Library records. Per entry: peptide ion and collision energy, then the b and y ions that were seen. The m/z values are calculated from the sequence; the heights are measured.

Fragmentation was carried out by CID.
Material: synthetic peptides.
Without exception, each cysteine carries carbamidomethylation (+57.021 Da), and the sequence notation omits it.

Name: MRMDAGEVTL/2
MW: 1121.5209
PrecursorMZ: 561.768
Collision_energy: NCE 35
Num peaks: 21
233.150 36 y2+
288.149 2 b2+
303.130 1 b5++
332.218 8 y3+
396.162 1 b7++
419.189 1 b3+
445.697 16 b8++
461.261 2 y4+
496.220 100 b9++
496.247 100 y9++
518.282 3 y5+
534.216 5 b4+
589.319 2 y6+
605.253 4 b5+
662.275 2 b6+
704.346 1 y7+
791.317 22 b7+
835.387 3 y8+
890.386 80 b8+
991.434 10 b9+
991.488 10 y9+

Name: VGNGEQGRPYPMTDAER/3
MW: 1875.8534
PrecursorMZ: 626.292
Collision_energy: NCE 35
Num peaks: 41
175.119 1 y1+
188.103 1 y3++
271.140 3 b3+
296.140 1 y5++
304.162 1 y2+
328.162 3 b4+
375.199 13 y3+
399.696 4 b8++
410.187 44 y7++
448.223 3 b9++
457.204 5 b5+
490.226 7 y4+
491.719 4 y8++
529.754 25 b10++
540.245 19 y9++
578.281 6 b11++
585.263 8 b6+
591.273 32 y5+
618.296 26 y10++
642.284 2 b7+
643.801 5 b12++
646.806 73 y11++
694.325 3 b13++
710.836 94 y12++
722.314 14 y6+
751.838 7 b14++
775.357 37 y13++
787.357 1 b15++
798.385 16 b8+
803.868 94 y14++
819.367 67 y7+
851.878 4 b16++
860.889 72 y15++
889.400 100 y16++
895.438 11 b9+
982.430 3 y8+
1058.501 12 b10+
1079.483 12 y9+
1155.554 1 b11+
1292.605 1 y11+
1387.642 1 b13+

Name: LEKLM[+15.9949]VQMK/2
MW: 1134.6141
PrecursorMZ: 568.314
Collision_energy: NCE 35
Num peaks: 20
243.134 22 b2+
253.144 8 y4++
278.153 12 y2+
316.178 2 b5++
371.229 8 b3+
383.204 4 y6++
406.212 13 y3+
447.251 100 y7++
484.313 24 b4+
495.262 19 b8++
505.280 37 y4+
511.772 53 y8++
631.348 12 b5+
652.316 43 y5+
730.417 20 b6+
765.400 68 y6+
858.475 22 b7+
893.495 39 y7+
989.516 46 b8+
1022.537 4 y8+

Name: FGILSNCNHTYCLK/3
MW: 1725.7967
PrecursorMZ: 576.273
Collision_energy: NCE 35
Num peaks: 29
205.097 3 b2+
260.197 1 y2+
292.149 1 y4++
318.181 12 b3+
411.202 1 y6++
420.228 1 y3+
431.265 7 b4+
468.224 3 y7++
518.297 2 b5+
522.240 1 b9++
548.239 11 y8++
583.291 1 y4+
605.261 10 y9++
632.340 2 b6+
648.777 67 y10++
654.296 1 b11++
684.339 1 y5+
705.319 100 y11++
734.311 1 b12++
790.853 25 b13++
792.371 1 b7+
821.397 2 y6+
906.414 1 b8+
935.440 1 y7+
1043.473 1 b9+
1095.471 1 y8+
1209.514 1 y9+
1296.546 1 y10+
1409.630 1 y11+

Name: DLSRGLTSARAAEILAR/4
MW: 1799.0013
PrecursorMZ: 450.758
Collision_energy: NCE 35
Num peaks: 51
175.119 2 y1+
180.124 1 y3++
229.118 10 b2+
236.629 1 b4++
236.666 1 y4++
246.156 5 y2+
265.140 1 b5++
301.187 1 y5++
316.150 1 b3+
321.682 7 b6++
324.198 1 y9+++
336.706 1 y6++
353.196 2 b10+++
353.209 2 y10+++
359.240 8 y3+
372.206 6 b7++
372.224 6 y7++
376.876 1 b11+++
386.891 11 y11+++
400.555 1 b12+++
424.586 2 y12+++
443.569 2 b13+++
443.593 2 y13+++
451.241 1 b9++
472.251 4 b4+
472.324 4 y4+
481.263 1 b14+++
485.793 5 y9++
495.627 2 y14+++
518.958 48 b15+++
524.637 100 y15+++
529.273 19 b5+
529.291 19 b10++
529.309 19 y10++
542.637 1 b16+++
562.332 5 y16+++
579.833 18 y11++
600.328 2 b12++
601.367 2 y5+
636.375 1 y12++
642.357 3 b6+
664.849 11 b13++
664.886 11 y13++
672.404 1 y6+
721.392 3 b14++
743.405 1 b7+
743.441 1 y7+
786.452 1 y15++
813.452 1 b16++
830.437 1 b8+
901.474 1 b9+

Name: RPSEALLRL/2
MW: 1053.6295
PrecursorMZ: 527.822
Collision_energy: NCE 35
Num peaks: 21
254.161 10 b2+
271.140 14 b5++
288.203 3 y2+
293.208 1 y5++
327.682 1 b6++
341.193 1 b3+
357.729 1 y6++
384.224 5 b7++
401.245 2 y7++
401.287 2 y3+
449.771 9 y8++
462.275 100 b8++
470.236 22 b4+
514.371 2 y4+
541.273 6 b5+
585.408 23 y5+
654.357 23 b6+
714.451 3 y6+
767.441 25 b7+
801.483 12 y7+
898.536 43 y8+